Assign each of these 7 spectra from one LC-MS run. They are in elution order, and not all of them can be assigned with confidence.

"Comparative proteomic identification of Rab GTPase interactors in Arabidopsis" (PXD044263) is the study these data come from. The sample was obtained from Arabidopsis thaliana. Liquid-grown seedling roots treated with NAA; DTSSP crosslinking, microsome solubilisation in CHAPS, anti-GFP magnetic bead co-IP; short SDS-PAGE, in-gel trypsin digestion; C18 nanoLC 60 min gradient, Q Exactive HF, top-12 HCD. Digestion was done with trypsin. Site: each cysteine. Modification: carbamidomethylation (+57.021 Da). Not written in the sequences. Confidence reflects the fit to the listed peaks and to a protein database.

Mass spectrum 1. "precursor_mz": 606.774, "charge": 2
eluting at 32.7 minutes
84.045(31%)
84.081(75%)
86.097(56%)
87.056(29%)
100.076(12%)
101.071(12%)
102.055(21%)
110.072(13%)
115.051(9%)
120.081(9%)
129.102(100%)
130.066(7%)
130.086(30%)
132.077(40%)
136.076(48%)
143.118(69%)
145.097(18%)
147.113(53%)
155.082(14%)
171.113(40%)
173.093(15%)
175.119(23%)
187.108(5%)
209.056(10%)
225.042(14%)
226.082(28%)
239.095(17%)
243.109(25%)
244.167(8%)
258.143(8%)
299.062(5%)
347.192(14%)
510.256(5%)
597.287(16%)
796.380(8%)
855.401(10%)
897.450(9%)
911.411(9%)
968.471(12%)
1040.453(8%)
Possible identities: {"ATEDAQSYAEK": 0.99}
Fragment annotation: 147.113: y_1+ | 347.192: y_3+ | 510.256: y_4+ | 597.287: y_5+ | 796.380: y_7+ | 911.411: y_8+ | 1040.453: y_9+ | 173.093: b_2+ | 129.102: y_1-H2O+ | 130.086: y_1-NH3+ | 258.143: y_2-H2O+ | 155.082: b_2-H2O+ | 145.097: a_2+ | 84.045: imm(E-H2O) | 84.081: imm(K-NH3) | 101.071: imm(Q) | 102.055: imm(E) | 136.076: imm(Y)

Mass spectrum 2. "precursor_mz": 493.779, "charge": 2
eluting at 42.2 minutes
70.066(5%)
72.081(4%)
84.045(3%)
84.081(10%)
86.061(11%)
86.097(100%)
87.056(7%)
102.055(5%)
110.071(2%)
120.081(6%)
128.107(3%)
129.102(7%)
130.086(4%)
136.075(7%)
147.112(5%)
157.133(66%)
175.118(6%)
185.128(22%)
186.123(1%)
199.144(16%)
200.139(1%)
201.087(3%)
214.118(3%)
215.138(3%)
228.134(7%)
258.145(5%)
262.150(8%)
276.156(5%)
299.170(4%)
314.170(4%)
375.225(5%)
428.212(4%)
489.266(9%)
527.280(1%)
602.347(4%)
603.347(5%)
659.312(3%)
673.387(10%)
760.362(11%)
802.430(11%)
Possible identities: {"ALEALNVEK": 0.99}
Fragment annotation: 147.112: y_1+ | 276.156: y_2+ | 375.225: y_3+ | 489.266: y_4+ | 602.347: y_5+ | 673.387: y_6+ | 802.430: y_7+ | 185.128: b_2+ | 314.170: b_3+ | 129.102: y_1-H2O+ | 130.086: y_1-NH3+ | 258.145: y_2-H2O+ | 157.133: a_2+ | 186.123: internal NV-CO | 200.139: internal LN-CO | 201.087: internal EA | 214.118: internal NV | 228.134: internal LN | 299.170: internal ALN | 428.212: internal EALN | 72.081: imm(V) | 84.045: imm(E-H2O) | 84.081: imm(K-NH3) | 86.097: imm(L/I) | 87.056: imm(N) | 102.055: imm(E)

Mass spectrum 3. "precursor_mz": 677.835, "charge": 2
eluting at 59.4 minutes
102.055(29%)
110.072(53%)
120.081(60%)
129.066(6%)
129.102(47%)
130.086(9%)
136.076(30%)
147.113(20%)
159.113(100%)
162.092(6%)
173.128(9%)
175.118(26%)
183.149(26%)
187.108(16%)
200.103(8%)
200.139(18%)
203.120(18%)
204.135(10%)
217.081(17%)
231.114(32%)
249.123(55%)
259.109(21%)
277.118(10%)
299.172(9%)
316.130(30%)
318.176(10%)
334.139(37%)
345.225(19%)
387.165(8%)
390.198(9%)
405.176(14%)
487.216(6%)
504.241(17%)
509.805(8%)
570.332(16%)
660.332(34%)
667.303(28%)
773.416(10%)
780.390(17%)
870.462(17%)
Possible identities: {"(ac)-SFGAAVIYNNEK": 0.90}
Fragment annotation: 147.113: y_1+ | 390.198: y_3+ | 504.241: y_4+ | 667.303: y_5+ | 780.390: y_6+ | 277.118: b_2+ | 334.139: b_3+ | 405.176: b_4+ | 129.102: y_1-H2O+ | 130.086: y_1-NH3+ | 487.216: y_4-NH3+ | 259.109: b_2-H2O+ | 316.130: b_3-H2O+ | 387.165: b_4-H2O+ | 102.055: a_1+ | 249.123: a_2+ | 129.066: internal GA | 200.103: internal GAA | 299.172: internal GAAV | 120.081: imm(F) | 136.076: imm(Y)

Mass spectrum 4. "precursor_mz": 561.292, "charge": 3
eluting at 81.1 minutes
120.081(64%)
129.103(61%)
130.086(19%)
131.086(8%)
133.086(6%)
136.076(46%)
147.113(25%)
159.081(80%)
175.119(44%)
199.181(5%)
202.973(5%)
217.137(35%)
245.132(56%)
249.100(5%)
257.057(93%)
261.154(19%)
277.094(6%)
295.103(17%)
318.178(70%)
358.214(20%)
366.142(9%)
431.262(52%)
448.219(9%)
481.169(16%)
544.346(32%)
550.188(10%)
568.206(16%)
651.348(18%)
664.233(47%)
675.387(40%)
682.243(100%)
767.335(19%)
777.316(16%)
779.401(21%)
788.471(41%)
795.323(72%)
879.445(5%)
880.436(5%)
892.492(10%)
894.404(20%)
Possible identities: {"(ac)-DHADSNIVIMLIGNK": 0.90}
Fragment annotation: 147.113: y_1+ | 261.154: y_2+ | 318.178: y_3+ | 431.262: y_4+ | 544.346: y_5+ | 675.387: y_6+ | 788.471: y_7+ | 295.103: b_2+ | 366.142: b_3+ | 481.169: b_4+ | 568.206: b_5+ | 682.243: b_6+ | 795.323: b_7+ | 894.404: b_8+ | 129.103: y_1-H2O+ | 130.086: y_1-NH3+ | 277.094: b_2-H2O+ | 550.188: b_5-H2O+ | 664.233: b_6-H2O+ | 777.316: b_7-H2O+ | 767.335: a_7+ | 217.137: internal IM-CO | 245.132: internal IM | 358.214: internal IML

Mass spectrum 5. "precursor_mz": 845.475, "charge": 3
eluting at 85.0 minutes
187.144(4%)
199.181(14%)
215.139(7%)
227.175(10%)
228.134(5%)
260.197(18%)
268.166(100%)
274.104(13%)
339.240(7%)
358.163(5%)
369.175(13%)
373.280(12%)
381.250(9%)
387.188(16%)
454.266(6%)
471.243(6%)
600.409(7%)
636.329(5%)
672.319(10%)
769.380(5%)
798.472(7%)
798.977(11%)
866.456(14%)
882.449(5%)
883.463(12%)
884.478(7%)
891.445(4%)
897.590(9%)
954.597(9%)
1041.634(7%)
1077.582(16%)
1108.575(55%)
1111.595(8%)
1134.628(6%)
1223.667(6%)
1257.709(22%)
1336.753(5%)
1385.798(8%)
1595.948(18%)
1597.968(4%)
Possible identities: {"(+26)-AAVIGDTIGDPLKDTSGPSLNILIK": 0.40}
Fragment annotation: 260.197: y_2+ | 373.280: y_3+ | 187.144: y_3++ | 600.409: y_5+ | 897.590: y_8+ | 954.597: y_9+ | 1041.634: y_10+ | 1257.709: y_12+ | 1385.798: y_13+ | 1595.948: y_15+ | 798.472: y_15++ | 1077.582: y_21++ | 268.166: b_3+ | 381.250: b_4+ | 636.329: b_7-H2O+ | 199.181: internal IL-CO | 215.139: internal TI | 227.175: internal IL | 228.134: internal LN | 274.104: internal GDT | 339.240: internal PLK | 387.188: internal IGDT | 454.266: internal DPLK | 798.977: y_15++ isotope

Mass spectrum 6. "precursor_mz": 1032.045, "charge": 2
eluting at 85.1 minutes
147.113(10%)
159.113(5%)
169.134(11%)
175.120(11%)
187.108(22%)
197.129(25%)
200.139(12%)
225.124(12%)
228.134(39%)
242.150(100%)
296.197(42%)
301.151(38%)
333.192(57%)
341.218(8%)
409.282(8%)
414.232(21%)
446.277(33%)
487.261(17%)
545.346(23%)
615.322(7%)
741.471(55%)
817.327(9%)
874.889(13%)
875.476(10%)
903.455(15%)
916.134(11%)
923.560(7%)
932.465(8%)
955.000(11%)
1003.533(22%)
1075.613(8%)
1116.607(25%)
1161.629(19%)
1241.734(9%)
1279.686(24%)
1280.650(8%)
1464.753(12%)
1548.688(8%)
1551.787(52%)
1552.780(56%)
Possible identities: {"LQVQNNGFSGEFPVVLWK at M+1": 0.85}
Fragment annotation: 147.113: y_1+ | 333.192: y_2+ | 446.277: y_3+ | 545.346: y_4+ | 741.471: y_6+ | 1161.629: y_10+ | 242.150: b_2+ | 341.218: b_3+ | 225.124: b_2-NH3+ | 296.197: internal PVV | 409.282: internal PVVL

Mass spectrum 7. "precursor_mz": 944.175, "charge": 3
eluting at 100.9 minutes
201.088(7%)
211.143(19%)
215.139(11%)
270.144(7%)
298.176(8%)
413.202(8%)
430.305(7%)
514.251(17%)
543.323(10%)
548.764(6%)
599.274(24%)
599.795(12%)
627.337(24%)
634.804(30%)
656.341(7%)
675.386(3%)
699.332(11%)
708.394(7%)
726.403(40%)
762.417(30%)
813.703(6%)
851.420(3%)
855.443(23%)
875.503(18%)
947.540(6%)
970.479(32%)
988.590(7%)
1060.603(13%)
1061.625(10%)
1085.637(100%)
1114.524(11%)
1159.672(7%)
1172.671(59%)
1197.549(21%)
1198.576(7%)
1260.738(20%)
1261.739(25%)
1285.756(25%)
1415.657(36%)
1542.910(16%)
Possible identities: {"TPISDLVEDSGTAEILSP(ox)LLSNMLAVK at M+1": 0.70, "TP(ox)ISDLVEDSGTAEILSPLLSNMLAVK at M+1": 0.15}
These differ only in where the modification sits.
Fragment annotation, assuming the first: 430.305: y_4+ | 675.386: y_6+ | 762.417: y_7+ | 875.503: y_8+ | 988.590: y_9+ | 514.251: b_5+ | 627.337: b_6+ | 726.403: b_7+ | 855.443: b_8+ | 970.479: b_9+ | 1114.524: b_11+ | 1415.657: b_14+ | 708.394: b_7-H2O+ | 1197.549: b_12-H2O+ | 298.176: internal PIS | 413.202: internal PISD